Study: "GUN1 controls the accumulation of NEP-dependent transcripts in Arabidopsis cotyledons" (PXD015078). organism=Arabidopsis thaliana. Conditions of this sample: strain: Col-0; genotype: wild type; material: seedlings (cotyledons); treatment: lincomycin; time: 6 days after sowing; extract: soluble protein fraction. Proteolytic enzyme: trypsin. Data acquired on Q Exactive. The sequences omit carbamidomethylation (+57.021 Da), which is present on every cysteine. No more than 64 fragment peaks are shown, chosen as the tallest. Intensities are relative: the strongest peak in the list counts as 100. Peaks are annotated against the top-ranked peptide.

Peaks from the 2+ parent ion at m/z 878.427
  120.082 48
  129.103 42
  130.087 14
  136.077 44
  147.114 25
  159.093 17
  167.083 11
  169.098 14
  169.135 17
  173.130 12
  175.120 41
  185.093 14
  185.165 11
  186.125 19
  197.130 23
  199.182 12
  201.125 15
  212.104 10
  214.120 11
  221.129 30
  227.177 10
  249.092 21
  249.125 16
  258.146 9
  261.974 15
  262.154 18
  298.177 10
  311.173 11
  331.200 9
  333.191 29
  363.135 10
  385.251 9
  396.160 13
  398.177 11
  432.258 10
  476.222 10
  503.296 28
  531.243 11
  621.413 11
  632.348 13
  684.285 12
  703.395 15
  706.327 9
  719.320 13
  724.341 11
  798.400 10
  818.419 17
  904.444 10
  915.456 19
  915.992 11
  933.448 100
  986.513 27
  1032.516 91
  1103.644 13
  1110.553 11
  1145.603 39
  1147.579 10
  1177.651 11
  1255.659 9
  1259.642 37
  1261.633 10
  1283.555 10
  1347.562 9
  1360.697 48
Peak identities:
- 175.120: y_1
- 333.191: y_3
- 432.258: y_4
- 503.296: y_5
- 632.348: y_6
- 818.419: y_7
- 933.448: y_8
- 1032.516: y_9
- 1145.603: y_10
- 1259.642: y_11
- 1360.697: y_12
- 249.125: b_2
- 396.160: b_3
- 724.341: b_6
- 706.327: b_6-18
- 221.129: a_2
- 249.092: M(+15.99)T internal
- 258.146: AVS internal
- 363.135: M(+15.99)TN internal
- 476.222: M(+15.99)TNL internal
- 120.082: imm(F)
- 159.093: imm(W)
Leading candidate: TFM(+15.99)TNLVS(+27.99)WEAVSAR
Match confidence: 90%
Other contenders: n/a
Modified residues: oxidation on M3 and formylation on S8 | Chemical formula: C77H118N20O25S | Explained intensity: 52% | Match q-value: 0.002 | Protein: Superoxide dismutase [Fe] 1, chloroplastic (FSD1, P21276) | Residues: 189-203 | Species: Arabidopsis thaliana | Precursor neutral mass: 1754.839 Da | Order not fixed by the main ion series: T1-F2, S13-A14